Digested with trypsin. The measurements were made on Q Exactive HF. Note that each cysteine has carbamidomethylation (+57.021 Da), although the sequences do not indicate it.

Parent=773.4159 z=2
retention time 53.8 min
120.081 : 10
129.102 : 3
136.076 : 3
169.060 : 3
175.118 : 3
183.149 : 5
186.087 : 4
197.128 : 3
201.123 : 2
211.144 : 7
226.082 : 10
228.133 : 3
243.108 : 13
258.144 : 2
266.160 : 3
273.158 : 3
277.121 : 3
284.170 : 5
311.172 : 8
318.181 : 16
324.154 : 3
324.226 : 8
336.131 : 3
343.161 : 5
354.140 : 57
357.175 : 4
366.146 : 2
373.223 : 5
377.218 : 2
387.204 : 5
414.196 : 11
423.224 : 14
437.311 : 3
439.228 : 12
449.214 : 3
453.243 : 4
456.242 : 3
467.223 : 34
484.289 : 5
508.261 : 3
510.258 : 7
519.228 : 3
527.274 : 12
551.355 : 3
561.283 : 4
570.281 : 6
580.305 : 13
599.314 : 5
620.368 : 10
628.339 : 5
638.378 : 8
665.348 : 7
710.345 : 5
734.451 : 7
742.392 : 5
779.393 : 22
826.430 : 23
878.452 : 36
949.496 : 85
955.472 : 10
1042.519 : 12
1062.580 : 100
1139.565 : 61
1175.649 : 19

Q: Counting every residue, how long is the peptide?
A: Number of residues: 14.

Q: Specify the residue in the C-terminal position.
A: K (lysine).

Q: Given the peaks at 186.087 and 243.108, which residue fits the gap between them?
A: The separation is 57.021, consistent with glycine (G) at residue mass 57.021.

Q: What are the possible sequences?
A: ANGQILAVNEIFEK - confident, 98%

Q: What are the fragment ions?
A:
| m/z | ion |
|---|---|
| 120.081 | immonium F |
| 129.102 | y1-H2O |
| 169.060 | b2-NH3 |
| 186.087 | b2 |
| 226.082 | b3-NH3 |
| 243.108 | b3 |
| 258.144 | y2-H2O |
| 343.161 | VNE internal |
| 354.140 | b4-NH3 |
| 357.175 | NEI internal |
| 414.196 | AVNE internal |
| 423.224 | y3 |
| 456.242 | VNEI internal |
| 467.223 | b5-NH3 |
| 580.305 | b6-NH3 |
| 665.348 | y5 |
| 779.393 | y6 |
| 878.452 | y7 |
| 949.496 | y8 |
| 1062.580 | y9 |

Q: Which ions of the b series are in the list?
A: b2 and b3.

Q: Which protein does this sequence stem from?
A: 60S ribosomal protein L18a (PPAR00522_LOCUS14045, A0A7S0YJ75, Polytomella parva), residues 59 to 72.

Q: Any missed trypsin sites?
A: Missed cleavages: none.